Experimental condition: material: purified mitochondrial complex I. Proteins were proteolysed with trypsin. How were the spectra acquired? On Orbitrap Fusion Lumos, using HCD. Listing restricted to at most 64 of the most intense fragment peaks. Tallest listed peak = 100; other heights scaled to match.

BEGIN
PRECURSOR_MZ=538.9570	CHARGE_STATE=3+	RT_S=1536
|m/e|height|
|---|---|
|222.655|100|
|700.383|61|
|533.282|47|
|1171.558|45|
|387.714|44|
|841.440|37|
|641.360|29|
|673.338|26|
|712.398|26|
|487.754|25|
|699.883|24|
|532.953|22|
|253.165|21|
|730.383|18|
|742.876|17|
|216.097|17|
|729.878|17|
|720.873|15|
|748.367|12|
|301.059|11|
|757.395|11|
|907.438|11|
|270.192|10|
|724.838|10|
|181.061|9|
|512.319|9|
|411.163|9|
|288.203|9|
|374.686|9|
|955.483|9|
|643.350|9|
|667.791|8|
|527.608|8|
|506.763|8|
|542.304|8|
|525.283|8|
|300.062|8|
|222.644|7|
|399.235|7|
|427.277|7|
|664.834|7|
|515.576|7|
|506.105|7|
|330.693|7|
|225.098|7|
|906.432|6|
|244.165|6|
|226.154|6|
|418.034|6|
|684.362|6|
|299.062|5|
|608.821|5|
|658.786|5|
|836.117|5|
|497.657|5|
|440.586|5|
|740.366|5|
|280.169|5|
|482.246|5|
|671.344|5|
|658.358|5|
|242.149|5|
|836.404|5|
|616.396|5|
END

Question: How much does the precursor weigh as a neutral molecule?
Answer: 1613.849 Da, the result of (m/z minus 1.00728) times 3.

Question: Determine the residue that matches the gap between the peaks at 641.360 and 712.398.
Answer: Peak-to-peak difference 71.038; matches alanine (A), residue mass 71.037.

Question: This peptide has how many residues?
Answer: 13 residues in total.

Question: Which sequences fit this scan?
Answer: {"IRELEAENTDLRR": "99%"}

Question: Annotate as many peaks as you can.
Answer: [(222.655, "y3^2"), (533.282, "p-NH3^3"), (1171.558, "b10"), (387.714, "y6^2"), (841.440, "b7"), (641.360, "b5"), (673.338, "y11^2"), (712.398, "b6"), (487.754, "y8^2"), (532.953, "p-H2O^3"), (253.165, "b2-NH3"), (742.876, "y12-NH3^2"), (216.097, "NT internal"), (720.873, "b12^2"), (757.395, "y6-NH3"), (270.192, "b2"), (512.319, "b4"), (955.483, "b8"), (643.350, "y5-NH3"), (542.304, "y4-NH3"), (399.235, "b3"), (427.277, "y3-NH3"), (330.693, "y5^2"), (608.821, "y10^2"), (280.169, "y4^2")]

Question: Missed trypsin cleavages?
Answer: 2 altogether: after R2 and R12.

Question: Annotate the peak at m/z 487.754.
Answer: You are looking at y8^2 at m/z 487.754, which corresponds to the last 8 residues (AENTDLRR), charge 2+.